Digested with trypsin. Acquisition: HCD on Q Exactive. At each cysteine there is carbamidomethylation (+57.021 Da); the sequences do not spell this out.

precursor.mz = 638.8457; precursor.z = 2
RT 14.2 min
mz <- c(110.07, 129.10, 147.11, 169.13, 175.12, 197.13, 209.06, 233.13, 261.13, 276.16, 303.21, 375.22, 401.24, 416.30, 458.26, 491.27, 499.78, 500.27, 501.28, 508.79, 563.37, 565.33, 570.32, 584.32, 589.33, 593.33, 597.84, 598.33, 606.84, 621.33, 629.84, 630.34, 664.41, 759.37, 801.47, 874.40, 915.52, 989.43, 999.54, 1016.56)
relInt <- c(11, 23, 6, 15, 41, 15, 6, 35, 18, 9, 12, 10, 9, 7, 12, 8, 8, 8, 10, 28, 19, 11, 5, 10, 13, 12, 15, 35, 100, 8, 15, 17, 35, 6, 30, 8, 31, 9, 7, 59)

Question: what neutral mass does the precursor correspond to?
First m/z − 1.00728, then × 2: 1275.677 Da.

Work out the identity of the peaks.
110.07 immonium H
175.12 y1+
197.13 b2-CH4SO+
233.13 a2+
261.13 b2+
303.21 y2+
401.24 y6++
416.30 y3+
458.26 y7++
499.78 y8-H2O++
500.27 y8-NH3++
508.79 y8++
563.37 y4+
565.33 y9++
606.84 parent-CH4SO++
629.84 parent-H2O++
630.34 parent-NH3++
664.41 y5+
801.47 y6+
915.52 y7+
999.54 y8-NH3+
1016.56 y8+

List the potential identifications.
M(ox)LTNHTFIKR (99%)

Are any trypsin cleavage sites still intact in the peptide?
After K9; 1 in total.